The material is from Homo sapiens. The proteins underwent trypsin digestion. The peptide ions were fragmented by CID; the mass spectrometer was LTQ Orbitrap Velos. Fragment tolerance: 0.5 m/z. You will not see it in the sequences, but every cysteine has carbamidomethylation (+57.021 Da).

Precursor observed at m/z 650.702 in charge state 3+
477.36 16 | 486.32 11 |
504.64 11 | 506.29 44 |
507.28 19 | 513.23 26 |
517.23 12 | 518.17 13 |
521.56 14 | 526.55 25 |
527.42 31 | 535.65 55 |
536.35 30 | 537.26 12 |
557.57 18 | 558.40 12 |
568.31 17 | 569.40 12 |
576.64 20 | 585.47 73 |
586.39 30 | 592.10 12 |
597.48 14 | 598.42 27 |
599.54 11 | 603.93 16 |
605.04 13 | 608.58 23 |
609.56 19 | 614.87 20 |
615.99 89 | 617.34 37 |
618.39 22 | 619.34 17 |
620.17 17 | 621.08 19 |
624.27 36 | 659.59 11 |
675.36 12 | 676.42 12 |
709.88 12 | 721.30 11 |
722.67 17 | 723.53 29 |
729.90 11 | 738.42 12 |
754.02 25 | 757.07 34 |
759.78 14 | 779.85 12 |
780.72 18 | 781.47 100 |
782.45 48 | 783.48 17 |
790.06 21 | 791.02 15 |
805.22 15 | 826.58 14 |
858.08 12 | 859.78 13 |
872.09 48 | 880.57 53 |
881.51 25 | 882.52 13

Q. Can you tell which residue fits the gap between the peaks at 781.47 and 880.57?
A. Delta = 99.10; match: valine (V) (residue mass 99.07).

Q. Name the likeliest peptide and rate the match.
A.
- VK(+4.03)HEVSGETVVFQGGALGK(+4.03)	very high

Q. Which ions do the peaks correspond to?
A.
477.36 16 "?" | 486.32 11 "b9 2+" |
504.64 11 "?" | 506.29 44 "y6" |
507.28 19 "y6 isotope" | 513.23 26 "?" |
517.23 12 "?" | 518.17 13 "?" |
521.56 14 "?" | 526.55 25 "?" |
527.42 31 "?" | 535.65 55 "b10 2+" |
536.35 30 "?" | 537.26 12 "?" |
557.57 18 "?" | 558.40 12 "?" |
568.31 17 "?" | 569.40 12 "?" |
576.64 20 "?" | 585.47 73 "b11 2+" |
586.39 30 "?" | 592.10 12 "?" |
597.48 14 "b5" | 598.42 27 "?" |
599.54 11 "?" | 603.93 16 "?" |
605.04 13 "?" | 608.58 23 "?" |
609.56 19 "?" | 614.87 20 "?" |
615.99 89 "?" | 617.34 37 "?" |
618.39 22 "?" | 619.34 17 "?" |
620.17 17 "?" | 621.08 19 "?" |
624.27 36 "?" | 659.59 11 "?" |
675.36 12 "?" | 676.42 12 "?" |
709.88 12 "?" | 721.30 11 "?" |
722.67 17 "?" | 723.53 29 "?" |
729.90 11 "?" | 738.42 12 "?" |
754.02 25 "?" | 757.07 34 "?" |
759.78 14 "?" | 779.85 12 "?" |
780.72 18 "?" | 781.47 100 "y8" |
782.45 48 "y8 isotope" | 783.48 17 "?" |
790.06 21 "?" | 791.02 15 "?" |
805.22 15 "?" | 826.58 14 "?" |
858.08 12 "?" | 859.78 13 "?" |
872.09 48 "b17 2+" | 880.57 53 "y9" |
881.51 25 "y9 isotope" | 882.52 13 "?"

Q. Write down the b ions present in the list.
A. b5, b9, b10, b11 and b17.

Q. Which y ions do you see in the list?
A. y6, y8 and y9.

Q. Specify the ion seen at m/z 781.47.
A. Peak at m/z 781.47, assigned y8: the last 8 residues (FQGGALGK), charge 1+.